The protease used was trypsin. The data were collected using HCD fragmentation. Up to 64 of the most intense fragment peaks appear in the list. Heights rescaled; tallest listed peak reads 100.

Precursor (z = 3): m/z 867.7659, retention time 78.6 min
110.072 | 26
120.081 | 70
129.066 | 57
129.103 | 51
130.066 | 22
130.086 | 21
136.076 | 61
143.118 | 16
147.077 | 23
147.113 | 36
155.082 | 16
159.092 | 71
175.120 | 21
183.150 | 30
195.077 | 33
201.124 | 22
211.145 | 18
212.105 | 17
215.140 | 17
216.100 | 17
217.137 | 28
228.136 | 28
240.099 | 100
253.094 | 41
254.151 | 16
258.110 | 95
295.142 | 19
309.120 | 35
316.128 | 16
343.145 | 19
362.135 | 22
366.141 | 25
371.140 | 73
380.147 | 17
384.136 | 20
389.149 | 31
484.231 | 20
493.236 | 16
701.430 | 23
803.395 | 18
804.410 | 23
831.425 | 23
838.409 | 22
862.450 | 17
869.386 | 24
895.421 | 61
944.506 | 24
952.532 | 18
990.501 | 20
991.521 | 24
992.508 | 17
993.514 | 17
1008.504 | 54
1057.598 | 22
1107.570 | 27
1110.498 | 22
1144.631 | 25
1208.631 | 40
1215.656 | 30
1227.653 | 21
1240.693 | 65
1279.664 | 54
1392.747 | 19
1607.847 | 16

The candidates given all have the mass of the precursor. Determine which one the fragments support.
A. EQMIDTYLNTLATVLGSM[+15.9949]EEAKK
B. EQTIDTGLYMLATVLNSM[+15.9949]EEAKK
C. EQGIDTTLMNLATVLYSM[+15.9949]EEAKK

The answer is A, EQMIDTYLNTLATVLGSM[+15.9949]EEAKK. Matched b and y fragment ions: 12 for A, 3 for B and 3 for C.

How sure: almost certain
Matched peaks: 129.103: y1-H2O, 130.086: y1-NH3, 136.076: immonium Y, 147.113: y1, 240.099: b2-H2O, 258.110: b2, 362.135: int(DTY-H2O), 371.140: b3-H2O, 380.147: int(DTY), 389.149: b3, 484.231: b4-H2O, 493.236: int(IDTY), 804.410: y15(2+), 831.425: y8-CH4SO, 838.409: y7, 895.421: y8, 944.506: y9-CH4SO, 990.501: y9-H2O, 1008.504: y9, 1107.570: y10, 1144.631: y11-CH4SO, 1208.631: y11, 1215.656: y12-CH4SO, 1279.664: y12, 1392.747: y13, 1607.847: y15